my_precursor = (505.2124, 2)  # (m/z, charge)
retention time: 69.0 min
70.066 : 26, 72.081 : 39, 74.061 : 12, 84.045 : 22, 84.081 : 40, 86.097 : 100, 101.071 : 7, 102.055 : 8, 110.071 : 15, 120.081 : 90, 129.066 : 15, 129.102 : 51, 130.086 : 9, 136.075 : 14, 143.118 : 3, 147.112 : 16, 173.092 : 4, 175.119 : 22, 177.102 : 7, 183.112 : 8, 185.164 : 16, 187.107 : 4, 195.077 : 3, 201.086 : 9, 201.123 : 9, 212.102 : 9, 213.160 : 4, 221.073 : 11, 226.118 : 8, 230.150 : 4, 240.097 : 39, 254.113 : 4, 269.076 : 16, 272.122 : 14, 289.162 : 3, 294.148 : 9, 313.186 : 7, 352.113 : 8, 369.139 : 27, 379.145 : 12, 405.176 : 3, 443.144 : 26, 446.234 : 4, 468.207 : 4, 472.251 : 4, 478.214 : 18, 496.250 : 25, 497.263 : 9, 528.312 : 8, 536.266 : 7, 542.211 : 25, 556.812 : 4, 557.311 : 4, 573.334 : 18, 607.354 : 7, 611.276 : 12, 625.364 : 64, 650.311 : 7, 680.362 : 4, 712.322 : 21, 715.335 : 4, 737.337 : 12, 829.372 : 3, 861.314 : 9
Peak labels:
147.11  y1
294.15  y2
443.14  y3
542.21  y4
240.10  b2
369.14  b3
468.21  b4
129.10  y1-H2O
130.09  y1-NH3
230.15  y2-CH4SO
379.15  y3-CH4SO
478.21  y4-CH4SO
352.11  b3-NH3
84.05  a1
212.10  a2
72.08  imm V
84.08  imm K-NH3
101.07  imm Q
102.06  imm E
Ranked matches:
- [Gln->pyro-Glu]-QQEVVC[Methylthio]M[Oxidation]K, 0.99
Modifications: cyclisation to pyroglutamate on the N-terminus, methylthio (MMTS) blocking on C6 and oxidation on M7 | Monoisotopic mass: 1008.4079 Da | Mass error: +2.4 ppm | Share of listed intensity explained: 36% | From protein: Dolichyl-phosphate-mannose--protein mannosyltransferase 2 (PMT2, P31382) | Neutral mass: 1008.410 Da | Order taken from the database: Q1-Q2

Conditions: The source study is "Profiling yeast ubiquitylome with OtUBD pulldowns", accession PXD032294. The sample was taken from Saccharomyces cerevisiae. Yeast grown in YPD to mid-log phase and lysed by cryogrinding with NEM. Lysate was native or urea-denatured, then pulled down with OtUBD or control resin and eluted with glycine pH 2.5. Proteins were MMTS-alkylated, trypsin-digested and analysed by LC-MS/MS on a Q Exactive. Experimental condition: material: whole cell lysate, affinity pulldown eluate; medium: YPD; time: mid-exponential phase. The digestion used trypsin. Mass spectrometer used: Q Exactive.